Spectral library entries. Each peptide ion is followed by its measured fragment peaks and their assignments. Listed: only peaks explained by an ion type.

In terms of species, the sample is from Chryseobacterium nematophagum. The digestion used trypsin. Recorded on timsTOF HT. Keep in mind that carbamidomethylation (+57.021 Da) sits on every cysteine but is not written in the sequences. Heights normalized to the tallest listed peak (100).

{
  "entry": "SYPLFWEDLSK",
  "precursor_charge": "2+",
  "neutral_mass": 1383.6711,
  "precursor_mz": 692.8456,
  "mzs": [223.109, 347.228, 358.213, 462.258, 591.303, 777.378, 924.449, 1037.531, 1134.587],
  "intensities": [3, 4, 3, 5, 8, 25, 54, 14, 100],
  "label": ["a2", "y3", "internal-PLF", "y4", "y5", "y6", "y7", "y8", "y9"]
}
Reliability: 99%

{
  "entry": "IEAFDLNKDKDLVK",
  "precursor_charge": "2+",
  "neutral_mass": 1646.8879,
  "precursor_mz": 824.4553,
  "mzs": [246.179, 314.173, 474.288, 576.268, 602.394, 667.870, 689.338, 717.417, 742.880, 803.400, 815.450, 959.547, 1046.512, 1072.634, 1187.651, 1289.640, 1387.755, 1402.713, 1405.772, 1473.790, 1501.793, 1534.812, 1647.902],
  "intensities": [2, 2, 1, 3, 2, 1, 1, 1, 1, 1, 2, 3, 2, 1, 2, 1, 2, 3, 13, 1, 5, 5, 100],
  "label": ["y2", "b3", "y4", "b5", "y5", "y11^2", "b6", "y6", "b13-NH3^2", "b7", "prec-H2O^2", "y8", "b9", "y9", "y10", "b11", "y12-H2O", "b12", "y12", "a13", "b13", "y13", "prec"]
}
Reliability: 99%

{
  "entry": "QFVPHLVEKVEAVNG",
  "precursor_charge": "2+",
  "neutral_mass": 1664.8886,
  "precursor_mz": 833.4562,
  "mzs": [276.136, 375.203, 653.865, 680.865, 722.402, 730.400, 787.425, 845.438, 944.493, 1194.653, 1274.687, 1288.698, 1289.700, 1291.705, 1377.762, 1390.768, 1448.828, 1459.799, 1476.824, 1573.842, 1590.862],
  "intensities": [10, 18, 11, 11, 14, 12, 10, 11, 8, 11, 8, 9, 9, 100, 23, 16, 13, 26, 44, 14, 19],
  "label": ["b2", "b3", "b11^2", "b12-NH3^2", "b6", "b13-NH3^2", "b14-NH3^2", "y8", "y9", "y11", "y12-NH3", "b11-H2O", "b11-NH3", "y12", "b12", "y13", "a13", "b13-NH3", "b13", "b14-NH3", "b14"]
}
Reliability: 99%

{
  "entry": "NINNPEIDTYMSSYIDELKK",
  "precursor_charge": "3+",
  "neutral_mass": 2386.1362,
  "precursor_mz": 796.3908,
  "mzs": [342.177, 455.217, 632.360, 745.451, 778.367, 908.510, 957.965, 993.473, 995.542, 1080.514, 1081.017, 1082.574, 1213.615, 1376.667, 1592.756, 1705.838, 1931.926, 2045.975, 2142.997],
  "intensities": [19, 37, 16, 20, 18, 34, 15, 14, 30, 46, 66, 50, 45, 13, 37, 16, 20, 100, 52],
  "label": ["b3", "internal-PEID", "y5", "y6", "b7-NH3", "y7", "y16-NH3^2", "b9-H2O", "y8", "y18^2", "y18^2 13C", "y9", "y10", "y11", "y13", "y14", "y16", "y17", "y18-NH3"]
}
Reliability: 99%